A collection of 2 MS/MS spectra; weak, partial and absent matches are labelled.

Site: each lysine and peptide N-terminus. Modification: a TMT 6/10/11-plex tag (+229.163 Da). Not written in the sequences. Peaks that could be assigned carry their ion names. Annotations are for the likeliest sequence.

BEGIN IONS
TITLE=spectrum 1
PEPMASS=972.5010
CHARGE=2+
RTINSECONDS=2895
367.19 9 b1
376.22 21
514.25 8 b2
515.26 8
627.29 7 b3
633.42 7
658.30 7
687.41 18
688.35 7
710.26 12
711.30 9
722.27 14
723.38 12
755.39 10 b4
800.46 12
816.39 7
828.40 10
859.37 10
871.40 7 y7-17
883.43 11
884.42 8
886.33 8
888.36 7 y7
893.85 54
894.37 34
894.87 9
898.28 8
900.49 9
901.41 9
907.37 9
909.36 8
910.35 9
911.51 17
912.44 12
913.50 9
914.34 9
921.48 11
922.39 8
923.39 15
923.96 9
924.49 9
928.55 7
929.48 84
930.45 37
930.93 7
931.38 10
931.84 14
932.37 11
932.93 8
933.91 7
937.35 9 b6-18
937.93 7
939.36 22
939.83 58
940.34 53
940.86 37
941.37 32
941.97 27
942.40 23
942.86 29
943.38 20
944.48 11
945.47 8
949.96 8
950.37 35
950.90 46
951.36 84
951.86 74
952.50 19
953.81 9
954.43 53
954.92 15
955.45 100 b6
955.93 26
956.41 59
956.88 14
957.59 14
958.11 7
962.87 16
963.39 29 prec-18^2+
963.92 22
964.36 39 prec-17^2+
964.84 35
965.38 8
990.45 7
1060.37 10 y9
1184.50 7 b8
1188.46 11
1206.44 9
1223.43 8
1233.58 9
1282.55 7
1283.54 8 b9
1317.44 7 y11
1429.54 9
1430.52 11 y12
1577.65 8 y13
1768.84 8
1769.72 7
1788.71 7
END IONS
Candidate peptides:
1) HFLQQ(deam)ATQVNAWDR (doubtful, 20%)
2) HFLQ(deam)QATQVNAWDR (doubtful, 20%)
Same sequence; the site is what is uncertain.
Observed mass: 1942.987 Da

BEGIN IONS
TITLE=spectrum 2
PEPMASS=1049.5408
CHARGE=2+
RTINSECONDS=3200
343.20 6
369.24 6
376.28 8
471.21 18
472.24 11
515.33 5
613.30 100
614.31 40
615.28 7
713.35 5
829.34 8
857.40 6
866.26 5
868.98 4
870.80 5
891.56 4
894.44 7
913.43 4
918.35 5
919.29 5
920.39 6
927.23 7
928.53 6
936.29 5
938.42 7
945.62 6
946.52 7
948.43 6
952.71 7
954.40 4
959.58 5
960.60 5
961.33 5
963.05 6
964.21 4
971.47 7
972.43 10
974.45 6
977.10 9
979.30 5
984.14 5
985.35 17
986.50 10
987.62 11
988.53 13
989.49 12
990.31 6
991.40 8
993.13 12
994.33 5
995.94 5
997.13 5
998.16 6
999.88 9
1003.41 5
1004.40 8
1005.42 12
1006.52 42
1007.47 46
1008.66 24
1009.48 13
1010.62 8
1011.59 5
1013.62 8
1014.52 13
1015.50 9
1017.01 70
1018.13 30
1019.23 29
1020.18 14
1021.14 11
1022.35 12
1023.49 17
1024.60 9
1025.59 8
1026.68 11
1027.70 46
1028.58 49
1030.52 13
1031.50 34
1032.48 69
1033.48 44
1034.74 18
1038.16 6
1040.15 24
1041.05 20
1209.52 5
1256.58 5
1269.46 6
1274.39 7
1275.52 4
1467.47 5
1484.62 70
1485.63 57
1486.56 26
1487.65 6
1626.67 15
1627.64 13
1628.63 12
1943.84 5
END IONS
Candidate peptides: unknown
Observed mass: 2097.067 Da

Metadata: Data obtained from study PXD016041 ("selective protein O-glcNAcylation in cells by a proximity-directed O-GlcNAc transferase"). Organism of origin: Homo sapiens. TMT-labelled desalted peptides; nanoAcquity C18 trap and BEH C18 column, 120 min acetonitrile gradient; Orbitrap Fusion, HCD top-20 with oxonium-ion-triggered EThcD. Protein cleavage by trypsin. Precursors were fragmented using CID; instrument: LTQ Orbitrap. MS2 resolution: low (0.5 m/z tolerance).